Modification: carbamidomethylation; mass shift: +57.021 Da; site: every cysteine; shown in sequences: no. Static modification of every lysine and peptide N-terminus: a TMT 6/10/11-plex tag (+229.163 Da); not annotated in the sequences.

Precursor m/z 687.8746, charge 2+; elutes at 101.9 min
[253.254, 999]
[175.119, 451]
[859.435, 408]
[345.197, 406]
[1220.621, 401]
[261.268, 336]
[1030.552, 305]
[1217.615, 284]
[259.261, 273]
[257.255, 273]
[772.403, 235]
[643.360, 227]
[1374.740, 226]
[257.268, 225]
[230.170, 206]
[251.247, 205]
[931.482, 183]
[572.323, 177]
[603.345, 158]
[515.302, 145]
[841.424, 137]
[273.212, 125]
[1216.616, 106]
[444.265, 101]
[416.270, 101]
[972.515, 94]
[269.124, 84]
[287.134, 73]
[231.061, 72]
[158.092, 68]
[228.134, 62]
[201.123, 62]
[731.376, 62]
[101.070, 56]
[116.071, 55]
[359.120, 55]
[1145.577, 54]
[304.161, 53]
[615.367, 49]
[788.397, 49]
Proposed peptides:
* DVAGAESLVER | 99%
Elemental formula: C55[13C]4H100N15[15N]O21 | Protein match: Spectrin alpha (MGAL_10B045158, A0A8B6D810) | Taxon: Mytilus galloprovincialis | Order not fixed by the main ion series: none
Peak labels: y(1)-NH3 = 158.092, y(1) = 175.119, internal SL = 201.123, internal VAG = 228.134, whole tag = 230.170, y(2)-NH3 = 287.134, y(2) = 304.161, b(1) = 345.197, a(2) = 416.270, b(2) = 444.265, b(3) = 515.302, b(4) = 572.323, y(5) = 603.345, a(5) = 615.367, b(5) = 643.360, b(6) = 772.403, b(7)-H2O = 841.424, b(7) = 859.435, y(9) = 931.482, b(8) = 972.515, y(10) = 1030.552, p = 1374.740

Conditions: The sample material stems from Mytilus galloprovincialis. For digestion, trypsin was used. Data acquired on LTQ Orbitrap Elite.